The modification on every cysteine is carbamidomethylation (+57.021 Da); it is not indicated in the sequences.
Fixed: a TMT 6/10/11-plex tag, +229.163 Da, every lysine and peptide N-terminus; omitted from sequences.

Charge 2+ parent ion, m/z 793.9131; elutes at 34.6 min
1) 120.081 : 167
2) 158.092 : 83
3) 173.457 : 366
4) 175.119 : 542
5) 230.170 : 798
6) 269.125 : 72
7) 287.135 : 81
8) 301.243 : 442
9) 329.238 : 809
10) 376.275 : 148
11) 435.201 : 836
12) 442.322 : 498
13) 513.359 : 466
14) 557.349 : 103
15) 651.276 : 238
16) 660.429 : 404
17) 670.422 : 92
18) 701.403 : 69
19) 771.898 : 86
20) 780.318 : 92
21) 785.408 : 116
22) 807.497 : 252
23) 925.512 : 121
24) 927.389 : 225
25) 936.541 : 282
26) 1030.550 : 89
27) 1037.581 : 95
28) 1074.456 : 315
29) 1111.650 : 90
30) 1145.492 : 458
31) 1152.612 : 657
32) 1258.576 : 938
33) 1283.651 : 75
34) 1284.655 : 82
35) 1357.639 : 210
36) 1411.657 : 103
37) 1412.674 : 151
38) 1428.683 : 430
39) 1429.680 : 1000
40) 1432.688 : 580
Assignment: VLAFFETDMER
Chance of being right: 99%
Competing matches: n/a
Molecular formula: C69[13C]4H112N15[15N]O21S | Mass error: +6.5 ppm | Share of listed intensity explained: 70% | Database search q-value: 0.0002 | Taxon: Homo sapiens | Measured neutral mass: 1585.812 Da | Stretches of unproven order: none
What each peak is: 175.119 -> y1, 435.201 -> y3, 651.276 -> y5, 780.318 -> y6, 927.389 -> y7, 1074.456 -> y8, 1145.492 -> y9, 1258.576 -> y10, 329.238 -> b1, 442.322 -> b2, 513.359 -> b3, 660.429 -> b4, 807.497 -> b5, 936.541 -> b6, 1037.581 -> b7, 1152.612 -> b8, 1283.651 -> b9, 158.092 -> y1-17, 287.135 -> y2-17, 301.243 -> a1, 120.081 -> Imm-F, 230.170 -> intact tag, 1284.655 -> b9 iso1

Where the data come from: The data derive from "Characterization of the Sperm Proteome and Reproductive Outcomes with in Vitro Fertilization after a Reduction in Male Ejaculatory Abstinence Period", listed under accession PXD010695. Sample species: Homo sapiens. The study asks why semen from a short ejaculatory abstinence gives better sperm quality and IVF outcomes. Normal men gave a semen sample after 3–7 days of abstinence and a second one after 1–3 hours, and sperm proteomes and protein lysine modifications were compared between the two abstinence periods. Experimental condition: material: sperm from semen; clinical group: normal. For digestion, trypsin was used. Acquired on Orbitrap Fusion with HCD.